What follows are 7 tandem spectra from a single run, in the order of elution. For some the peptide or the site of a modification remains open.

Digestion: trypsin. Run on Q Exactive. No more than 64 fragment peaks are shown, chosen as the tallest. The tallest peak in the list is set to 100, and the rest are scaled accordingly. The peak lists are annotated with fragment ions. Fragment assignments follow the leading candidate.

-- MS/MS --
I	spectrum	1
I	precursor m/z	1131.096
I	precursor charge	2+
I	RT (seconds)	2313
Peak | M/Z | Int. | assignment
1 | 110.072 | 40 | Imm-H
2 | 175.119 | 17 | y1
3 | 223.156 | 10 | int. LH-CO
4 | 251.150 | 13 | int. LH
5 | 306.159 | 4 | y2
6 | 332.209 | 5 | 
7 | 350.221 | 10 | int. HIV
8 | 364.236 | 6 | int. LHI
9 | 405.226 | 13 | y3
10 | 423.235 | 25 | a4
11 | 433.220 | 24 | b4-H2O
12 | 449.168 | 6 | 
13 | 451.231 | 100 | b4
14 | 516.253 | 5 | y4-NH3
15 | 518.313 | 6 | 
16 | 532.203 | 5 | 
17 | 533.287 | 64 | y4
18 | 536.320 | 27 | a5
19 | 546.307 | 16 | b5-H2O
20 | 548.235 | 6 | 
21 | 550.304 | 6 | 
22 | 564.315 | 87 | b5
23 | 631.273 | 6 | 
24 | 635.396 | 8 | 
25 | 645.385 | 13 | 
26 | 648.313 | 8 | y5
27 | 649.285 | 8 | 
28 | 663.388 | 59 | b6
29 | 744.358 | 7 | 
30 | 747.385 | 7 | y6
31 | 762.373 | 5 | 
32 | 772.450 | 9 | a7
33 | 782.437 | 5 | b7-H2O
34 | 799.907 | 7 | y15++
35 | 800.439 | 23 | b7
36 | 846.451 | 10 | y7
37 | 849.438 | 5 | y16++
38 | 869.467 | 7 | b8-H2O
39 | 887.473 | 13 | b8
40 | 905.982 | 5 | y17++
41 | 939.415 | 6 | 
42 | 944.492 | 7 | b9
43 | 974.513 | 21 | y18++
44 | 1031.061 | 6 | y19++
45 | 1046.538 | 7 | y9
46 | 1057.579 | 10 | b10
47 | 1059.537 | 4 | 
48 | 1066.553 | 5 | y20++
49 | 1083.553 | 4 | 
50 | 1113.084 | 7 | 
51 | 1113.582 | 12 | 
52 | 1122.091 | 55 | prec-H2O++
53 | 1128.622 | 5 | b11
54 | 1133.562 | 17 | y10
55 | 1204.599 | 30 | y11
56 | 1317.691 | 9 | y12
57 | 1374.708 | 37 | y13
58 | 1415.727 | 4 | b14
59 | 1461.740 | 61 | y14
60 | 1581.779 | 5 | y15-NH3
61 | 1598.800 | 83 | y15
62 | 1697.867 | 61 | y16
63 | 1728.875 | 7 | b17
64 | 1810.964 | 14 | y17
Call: EALHIVHSGIASAEVVDQVMR
Confidence: very strong
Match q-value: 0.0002

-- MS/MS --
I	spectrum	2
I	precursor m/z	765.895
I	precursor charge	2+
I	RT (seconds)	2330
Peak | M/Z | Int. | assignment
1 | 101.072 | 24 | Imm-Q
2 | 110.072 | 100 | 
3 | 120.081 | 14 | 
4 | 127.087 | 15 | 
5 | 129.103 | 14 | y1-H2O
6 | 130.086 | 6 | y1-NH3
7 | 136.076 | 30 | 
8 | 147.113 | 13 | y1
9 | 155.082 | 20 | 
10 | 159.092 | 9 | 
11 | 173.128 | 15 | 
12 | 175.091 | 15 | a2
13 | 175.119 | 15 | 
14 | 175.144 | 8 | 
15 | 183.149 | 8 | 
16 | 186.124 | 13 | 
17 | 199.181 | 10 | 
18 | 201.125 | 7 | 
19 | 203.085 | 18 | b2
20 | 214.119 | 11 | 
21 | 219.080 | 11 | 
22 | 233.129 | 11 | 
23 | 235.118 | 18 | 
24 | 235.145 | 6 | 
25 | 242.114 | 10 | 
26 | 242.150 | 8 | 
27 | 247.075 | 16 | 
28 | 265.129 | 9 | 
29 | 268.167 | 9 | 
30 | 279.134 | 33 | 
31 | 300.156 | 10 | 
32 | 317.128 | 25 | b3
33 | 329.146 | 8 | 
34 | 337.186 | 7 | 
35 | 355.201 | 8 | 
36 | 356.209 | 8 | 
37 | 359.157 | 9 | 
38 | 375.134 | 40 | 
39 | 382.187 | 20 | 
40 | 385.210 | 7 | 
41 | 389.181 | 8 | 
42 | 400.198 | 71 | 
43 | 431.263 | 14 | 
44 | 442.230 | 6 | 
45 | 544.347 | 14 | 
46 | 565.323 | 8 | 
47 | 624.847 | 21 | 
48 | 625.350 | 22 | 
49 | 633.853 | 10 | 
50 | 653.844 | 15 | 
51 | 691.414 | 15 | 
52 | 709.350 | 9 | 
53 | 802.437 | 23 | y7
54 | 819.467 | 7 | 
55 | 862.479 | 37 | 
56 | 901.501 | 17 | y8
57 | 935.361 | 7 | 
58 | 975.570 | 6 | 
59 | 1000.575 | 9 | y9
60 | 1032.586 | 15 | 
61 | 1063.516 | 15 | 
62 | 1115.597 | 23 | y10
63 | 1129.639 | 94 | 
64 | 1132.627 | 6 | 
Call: AMNVDVVALQEVDK
Confidence: strong
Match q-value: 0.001
Probably co-isolated: YVHPGLPGSLVSFR [z=2] - y1 (175.12), b3 (400.20), y8 (862.48), y9 (975.57), y10 (1032.59), y11 (1129.64)

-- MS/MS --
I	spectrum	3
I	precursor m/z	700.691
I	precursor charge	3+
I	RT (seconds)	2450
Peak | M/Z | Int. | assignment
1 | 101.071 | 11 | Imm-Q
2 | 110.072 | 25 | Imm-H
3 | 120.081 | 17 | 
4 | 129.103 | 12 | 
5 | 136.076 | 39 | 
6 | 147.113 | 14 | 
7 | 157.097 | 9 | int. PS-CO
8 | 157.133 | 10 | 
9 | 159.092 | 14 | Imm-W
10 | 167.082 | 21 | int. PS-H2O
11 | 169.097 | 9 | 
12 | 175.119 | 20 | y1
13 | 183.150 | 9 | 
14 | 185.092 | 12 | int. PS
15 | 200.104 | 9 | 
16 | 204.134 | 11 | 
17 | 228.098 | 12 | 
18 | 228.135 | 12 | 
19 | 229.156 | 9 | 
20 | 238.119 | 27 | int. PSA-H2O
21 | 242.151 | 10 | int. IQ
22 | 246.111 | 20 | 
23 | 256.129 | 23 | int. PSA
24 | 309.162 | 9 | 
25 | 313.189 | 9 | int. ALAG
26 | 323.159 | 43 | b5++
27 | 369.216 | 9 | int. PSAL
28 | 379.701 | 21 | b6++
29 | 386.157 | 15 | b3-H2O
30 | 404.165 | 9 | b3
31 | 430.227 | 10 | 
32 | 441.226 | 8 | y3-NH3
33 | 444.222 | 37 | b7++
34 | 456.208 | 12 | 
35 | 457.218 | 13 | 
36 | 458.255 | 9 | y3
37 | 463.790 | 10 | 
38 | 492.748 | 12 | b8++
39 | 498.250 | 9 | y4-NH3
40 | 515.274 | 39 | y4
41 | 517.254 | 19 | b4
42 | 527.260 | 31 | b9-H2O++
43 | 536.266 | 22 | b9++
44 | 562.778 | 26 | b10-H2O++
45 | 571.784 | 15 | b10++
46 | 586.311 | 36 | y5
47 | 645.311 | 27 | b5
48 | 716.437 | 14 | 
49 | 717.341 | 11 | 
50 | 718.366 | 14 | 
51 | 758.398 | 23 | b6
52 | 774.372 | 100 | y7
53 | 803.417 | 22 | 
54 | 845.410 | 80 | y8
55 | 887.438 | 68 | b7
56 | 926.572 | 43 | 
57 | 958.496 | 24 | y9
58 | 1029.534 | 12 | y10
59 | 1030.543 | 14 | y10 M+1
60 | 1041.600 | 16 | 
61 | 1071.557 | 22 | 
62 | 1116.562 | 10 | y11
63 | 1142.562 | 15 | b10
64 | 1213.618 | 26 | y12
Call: HEHIQLEPSALAGMAGPWR
Confidence: weak
Alternatives: HEHLQLEPSALAGMAGPWR (weak)
I/L variants: identical fragment masses.

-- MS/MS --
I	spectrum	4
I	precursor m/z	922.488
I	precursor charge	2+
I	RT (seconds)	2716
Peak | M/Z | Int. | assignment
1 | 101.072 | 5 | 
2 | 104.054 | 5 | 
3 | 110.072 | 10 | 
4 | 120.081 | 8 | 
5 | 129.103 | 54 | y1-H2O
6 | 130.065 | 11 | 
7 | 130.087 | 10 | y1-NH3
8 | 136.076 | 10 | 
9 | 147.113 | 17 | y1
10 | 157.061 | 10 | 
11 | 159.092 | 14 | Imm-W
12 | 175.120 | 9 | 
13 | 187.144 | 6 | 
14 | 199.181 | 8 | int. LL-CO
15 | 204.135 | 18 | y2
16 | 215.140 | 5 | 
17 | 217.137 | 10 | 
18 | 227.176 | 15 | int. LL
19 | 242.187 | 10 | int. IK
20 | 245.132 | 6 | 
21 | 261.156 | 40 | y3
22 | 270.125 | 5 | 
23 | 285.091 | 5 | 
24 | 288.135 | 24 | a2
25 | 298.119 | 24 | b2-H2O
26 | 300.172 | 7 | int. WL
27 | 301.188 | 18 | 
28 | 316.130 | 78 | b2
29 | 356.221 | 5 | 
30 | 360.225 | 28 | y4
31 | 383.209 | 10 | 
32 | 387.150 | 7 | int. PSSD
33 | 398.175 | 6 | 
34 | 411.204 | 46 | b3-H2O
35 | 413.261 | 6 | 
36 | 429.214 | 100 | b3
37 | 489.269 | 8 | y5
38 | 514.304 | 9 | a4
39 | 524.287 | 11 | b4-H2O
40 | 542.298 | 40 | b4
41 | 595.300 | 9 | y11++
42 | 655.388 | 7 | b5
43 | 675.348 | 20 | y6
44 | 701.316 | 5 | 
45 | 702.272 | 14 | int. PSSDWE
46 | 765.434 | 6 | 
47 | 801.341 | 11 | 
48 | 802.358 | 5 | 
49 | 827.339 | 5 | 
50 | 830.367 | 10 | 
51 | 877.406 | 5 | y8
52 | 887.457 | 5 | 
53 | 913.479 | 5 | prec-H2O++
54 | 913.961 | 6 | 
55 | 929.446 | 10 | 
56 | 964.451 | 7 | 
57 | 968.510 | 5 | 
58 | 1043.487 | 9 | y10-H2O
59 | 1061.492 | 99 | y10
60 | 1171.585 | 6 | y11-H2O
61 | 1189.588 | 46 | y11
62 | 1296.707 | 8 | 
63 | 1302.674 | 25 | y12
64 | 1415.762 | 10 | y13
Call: EWLLIKPSSDWEVGGK
Confidence: very strong
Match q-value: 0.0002

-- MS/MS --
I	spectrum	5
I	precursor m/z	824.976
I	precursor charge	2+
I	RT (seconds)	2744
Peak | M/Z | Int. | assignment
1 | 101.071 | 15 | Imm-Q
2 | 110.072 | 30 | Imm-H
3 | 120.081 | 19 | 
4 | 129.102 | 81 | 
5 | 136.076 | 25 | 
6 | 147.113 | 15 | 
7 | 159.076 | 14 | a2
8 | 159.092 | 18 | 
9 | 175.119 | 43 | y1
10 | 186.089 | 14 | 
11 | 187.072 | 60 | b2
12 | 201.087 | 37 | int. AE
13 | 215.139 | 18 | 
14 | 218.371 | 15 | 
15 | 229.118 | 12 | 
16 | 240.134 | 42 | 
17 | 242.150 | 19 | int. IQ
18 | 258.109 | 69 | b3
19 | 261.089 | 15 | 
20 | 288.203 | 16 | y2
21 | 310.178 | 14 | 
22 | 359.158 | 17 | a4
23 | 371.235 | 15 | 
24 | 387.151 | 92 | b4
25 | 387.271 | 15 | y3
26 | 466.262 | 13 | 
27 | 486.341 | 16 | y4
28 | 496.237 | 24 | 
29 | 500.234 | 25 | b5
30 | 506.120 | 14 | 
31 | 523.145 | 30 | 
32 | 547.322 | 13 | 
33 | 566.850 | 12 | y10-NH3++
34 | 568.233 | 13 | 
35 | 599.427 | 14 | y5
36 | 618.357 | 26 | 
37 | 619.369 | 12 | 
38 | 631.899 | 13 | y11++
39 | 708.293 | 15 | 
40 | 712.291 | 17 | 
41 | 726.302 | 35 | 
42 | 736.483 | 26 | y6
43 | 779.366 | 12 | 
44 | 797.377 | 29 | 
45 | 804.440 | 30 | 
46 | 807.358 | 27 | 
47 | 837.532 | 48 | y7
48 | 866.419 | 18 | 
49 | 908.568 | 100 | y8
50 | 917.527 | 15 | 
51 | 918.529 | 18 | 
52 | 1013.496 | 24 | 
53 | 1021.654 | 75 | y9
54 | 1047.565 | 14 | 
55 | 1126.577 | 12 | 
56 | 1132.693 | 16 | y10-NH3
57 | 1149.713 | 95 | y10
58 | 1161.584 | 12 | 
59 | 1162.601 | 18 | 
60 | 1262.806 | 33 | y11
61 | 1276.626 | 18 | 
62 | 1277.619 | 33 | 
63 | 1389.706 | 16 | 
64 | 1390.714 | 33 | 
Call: DAAEIQLATHLVVLR
Confidence: very strong
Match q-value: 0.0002
Probably co-isolated: EKLDDELWATLSAR [z=2] - y5 (547.32), y6 (618.36), y7 (804.44), y8 (917.53), y10 (1161.58), y11 (1276.63), y12 (1389.71)

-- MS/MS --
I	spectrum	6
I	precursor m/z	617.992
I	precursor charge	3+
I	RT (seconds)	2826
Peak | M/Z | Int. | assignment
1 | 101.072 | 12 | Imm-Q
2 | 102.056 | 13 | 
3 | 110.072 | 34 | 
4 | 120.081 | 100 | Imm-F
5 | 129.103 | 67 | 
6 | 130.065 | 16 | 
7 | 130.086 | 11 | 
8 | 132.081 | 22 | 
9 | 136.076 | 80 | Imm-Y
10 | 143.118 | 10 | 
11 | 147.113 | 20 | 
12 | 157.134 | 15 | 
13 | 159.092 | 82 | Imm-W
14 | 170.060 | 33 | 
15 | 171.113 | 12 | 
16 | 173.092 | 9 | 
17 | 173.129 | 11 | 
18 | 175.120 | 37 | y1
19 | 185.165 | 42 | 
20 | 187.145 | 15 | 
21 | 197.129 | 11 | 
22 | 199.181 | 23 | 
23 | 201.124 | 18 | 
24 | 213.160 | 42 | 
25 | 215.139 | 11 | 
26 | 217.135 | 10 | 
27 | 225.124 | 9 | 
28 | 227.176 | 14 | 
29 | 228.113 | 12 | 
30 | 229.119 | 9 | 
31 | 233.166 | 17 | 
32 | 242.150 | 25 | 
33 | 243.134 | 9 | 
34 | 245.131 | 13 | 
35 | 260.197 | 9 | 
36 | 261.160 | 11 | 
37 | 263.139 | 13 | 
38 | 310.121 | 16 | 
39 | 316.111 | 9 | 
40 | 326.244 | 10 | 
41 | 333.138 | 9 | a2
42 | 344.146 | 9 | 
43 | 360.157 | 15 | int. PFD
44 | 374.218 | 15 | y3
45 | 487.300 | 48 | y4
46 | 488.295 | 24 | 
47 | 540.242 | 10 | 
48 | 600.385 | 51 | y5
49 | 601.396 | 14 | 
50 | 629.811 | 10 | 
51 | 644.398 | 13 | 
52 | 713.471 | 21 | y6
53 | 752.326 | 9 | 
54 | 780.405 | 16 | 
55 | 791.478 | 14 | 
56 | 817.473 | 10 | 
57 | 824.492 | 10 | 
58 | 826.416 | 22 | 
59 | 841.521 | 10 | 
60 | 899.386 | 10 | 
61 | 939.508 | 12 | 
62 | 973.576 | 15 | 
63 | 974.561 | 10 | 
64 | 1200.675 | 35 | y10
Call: WC(+71.04)YKPFDQLILQAR
Confidence: very strong
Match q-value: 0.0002

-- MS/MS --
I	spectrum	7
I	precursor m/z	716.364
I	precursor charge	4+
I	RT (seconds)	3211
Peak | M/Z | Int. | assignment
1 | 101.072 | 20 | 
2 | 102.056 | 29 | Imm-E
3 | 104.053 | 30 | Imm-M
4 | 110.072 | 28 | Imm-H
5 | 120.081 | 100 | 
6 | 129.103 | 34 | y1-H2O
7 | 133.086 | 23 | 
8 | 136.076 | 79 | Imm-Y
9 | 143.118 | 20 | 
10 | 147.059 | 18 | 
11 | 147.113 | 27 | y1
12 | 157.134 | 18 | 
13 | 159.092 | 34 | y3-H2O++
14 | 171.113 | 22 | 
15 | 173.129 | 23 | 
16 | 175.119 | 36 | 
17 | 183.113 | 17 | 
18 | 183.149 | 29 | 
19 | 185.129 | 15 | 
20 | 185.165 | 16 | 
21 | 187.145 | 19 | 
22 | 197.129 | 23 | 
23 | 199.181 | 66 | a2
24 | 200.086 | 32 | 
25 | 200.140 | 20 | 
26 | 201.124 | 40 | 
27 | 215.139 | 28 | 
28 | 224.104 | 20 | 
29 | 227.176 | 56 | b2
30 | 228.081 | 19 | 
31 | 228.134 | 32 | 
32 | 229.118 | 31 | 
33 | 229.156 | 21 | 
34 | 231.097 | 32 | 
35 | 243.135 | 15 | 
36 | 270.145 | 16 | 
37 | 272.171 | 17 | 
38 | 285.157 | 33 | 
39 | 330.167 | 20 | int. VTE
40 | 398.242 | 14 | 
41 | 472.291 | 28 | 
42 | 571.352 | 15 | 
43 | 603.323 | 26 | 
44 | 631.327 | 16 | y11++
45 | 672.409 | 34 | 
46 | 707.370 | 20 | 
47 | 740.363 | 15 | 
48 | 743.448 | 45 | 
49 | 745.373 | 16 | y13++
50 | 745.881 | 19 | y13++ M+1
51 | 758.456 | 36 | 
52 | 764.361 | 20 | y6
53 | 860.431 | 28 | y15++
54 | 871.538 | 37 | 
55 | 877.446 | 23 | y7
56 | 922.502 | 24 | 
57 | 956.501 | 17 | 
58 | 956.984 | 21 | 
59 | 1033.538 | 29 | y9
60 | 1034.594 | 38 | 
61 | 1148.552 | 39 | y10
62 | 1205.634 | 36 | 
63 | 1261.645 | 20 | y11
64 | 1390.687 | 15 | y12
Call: ILLSSMPGC(+71.04)AVTEVEIDGVLHEYSTK
Confidence: strong
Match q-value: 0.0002